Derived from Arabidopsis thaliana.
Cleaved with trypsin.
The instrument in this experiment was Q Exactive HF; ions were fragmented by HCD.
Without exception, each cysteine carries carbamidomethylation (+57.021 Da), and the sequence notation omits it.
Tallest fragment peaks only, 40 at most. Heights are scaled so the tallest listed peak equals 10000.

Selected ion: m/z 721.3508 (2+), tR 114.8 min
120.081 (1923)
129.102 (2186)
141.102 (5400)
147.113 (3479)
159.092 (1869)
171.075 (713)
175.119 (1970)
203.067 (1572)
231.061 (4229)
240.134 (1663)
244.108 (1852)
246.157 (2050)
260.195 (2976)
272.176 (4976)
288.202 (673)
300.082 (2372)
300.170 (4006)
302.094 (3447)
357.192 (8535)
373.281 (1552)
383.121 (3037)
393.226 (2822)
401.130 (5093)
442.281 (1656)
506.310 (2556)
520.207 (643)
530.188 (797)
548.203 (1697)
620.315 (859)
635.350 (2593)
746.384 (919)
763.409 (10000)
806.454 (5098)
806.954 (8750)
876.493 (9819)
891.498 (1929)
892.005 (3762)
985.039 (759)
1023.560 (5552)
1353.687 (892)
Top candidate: DDSTFIQELFAR [99%]
Modified residues: none | Formula: C64H96N16O22 | Precursor error: -1.0 ppm | Explained intensity: 44% | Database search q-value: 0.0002
Annotated peaks: 120.081 -> imm(F), 175.119 -> y1, 203.067 -> a2, 231.061 -> b2, 246.157 -> y2, 300.082 -> b3-H2O, 393.226 -> y3, 401.130 -> b4-H2O, 506.310 -> y4, 548.203 -> b5-H2O, 635.350 -> y5, 746.384 -> y6-NH3, 763.409 -> y6, 876.493 -> y7, 1023.560 -> y8